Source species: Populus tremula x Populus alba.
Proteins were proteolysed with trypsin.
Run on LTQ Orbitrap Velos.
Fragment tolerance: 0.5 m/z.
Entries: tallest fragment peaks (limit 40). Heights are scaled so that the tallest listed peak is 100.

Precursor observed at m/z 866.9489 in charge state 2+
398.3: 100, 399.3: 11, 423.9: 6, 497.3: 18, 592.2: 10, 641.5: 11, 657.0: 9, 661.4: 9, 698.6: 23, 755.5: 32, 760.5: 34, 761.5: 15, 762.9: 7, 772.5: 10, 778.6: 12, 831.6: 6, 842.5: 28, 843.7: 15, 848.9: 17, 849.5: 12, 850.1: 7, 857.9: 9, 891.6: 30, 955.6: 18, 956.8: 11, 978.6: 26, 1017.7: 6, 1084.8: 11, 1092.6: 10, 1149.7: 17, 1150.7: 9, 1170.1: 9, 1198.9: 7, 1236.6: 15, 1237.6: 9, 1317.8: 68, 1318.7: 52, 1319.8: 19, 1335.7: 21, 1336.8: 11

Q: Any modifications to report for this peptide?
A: Affirmative: cyclisation to pyroglutamate on the N-terminus.

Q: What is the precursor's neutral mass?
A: Applying (m/z − 1.00728) × 2 yields 1731.883 Da.

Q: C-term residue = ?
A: The residue is lysine (K).

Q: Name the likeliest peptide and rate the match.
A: {"[Gln->pyro-Glu]-QYFIGSVLSGGGSVPGPK": 0.99}

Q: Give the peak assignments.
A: 398.3 (y4), 497.3 (y5), 641.5 (y7), 698.6 (y8), 755.5 (y9), 842.5 (y10), 955.6 (y11), 592.2 (b5), 891.6 (b8), 978.6 (b9), 1092.6 (b11), 1149.7 (b12), 1236.6 (b13), 1335.7 (b14), 661.4 (b6-H2O), 760.5 (b7-H2O), 1017.7 (b10-H2O), 1317.8 (b14-H2O), 857.9 (precursor-H2O(2+)), 399.3 (y4 13C), 843.7 (y10 13C), 1150.7 (b12 13C), 1237.6 (b13 13C), 1318.7 (b14-H2O 13C), 1336.8 (b14 13C)

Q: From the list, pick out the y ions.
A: y4, y5, y7, y8, y9, y10 and y11.

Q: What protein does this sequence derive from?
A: Uncharacterized protein (POPTR_009G153900v4, A0ACC0SIJ8, Populus trichocarpa), residues 70 to 87; it is shared, with other genes numbering 4.

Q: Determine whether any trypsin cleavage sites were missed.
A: None present.

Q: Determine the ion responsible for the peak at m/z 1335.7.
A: The peak at m/z 1335.7 is b14: the first 14 residues (QYFIGSVLSGGGSV), charge 1+.